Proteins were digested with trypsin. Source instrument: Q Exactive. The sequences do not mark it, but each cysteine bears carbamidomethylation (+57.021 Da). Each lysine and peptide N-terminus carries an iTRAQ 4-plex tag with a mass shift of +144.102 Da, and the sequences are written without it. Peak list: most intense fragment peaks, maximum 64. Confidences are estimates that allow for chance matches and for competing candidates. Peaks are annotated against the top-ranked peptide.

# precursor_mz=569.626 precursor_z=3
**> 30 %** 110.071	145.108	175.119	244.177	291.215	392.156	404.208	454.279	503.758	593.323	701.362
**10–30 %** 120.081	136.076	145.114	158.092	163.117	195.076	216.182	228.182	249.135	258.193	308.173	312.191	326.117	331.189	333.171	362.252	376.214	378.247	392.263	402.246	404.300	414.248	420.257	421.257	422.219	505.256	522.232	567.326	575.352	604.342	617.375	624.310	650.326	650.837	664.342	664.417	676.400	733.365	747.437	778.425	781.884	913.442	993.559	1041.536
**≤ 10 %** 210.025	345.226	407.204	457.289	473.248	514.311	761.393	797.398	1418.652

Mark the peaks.
175.119 [y1 +R], 701.362 [y5], 913.442 [y7 +PD], 593.323 [y8²⁺ +K], 650.837 [y9²⁺ +D], 407.204 [b2 +FD], 522.232 [b3 +D], 503.758 [b6²⁺ +KPD], 158.092 [y1-NH3], 120.081 [F immonium], 136.076 [Y immonium], 145.108 [whole tag]

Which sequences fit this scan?
FDDKPDYSYLR
ID confidence: high, 99%
Not ruled out: -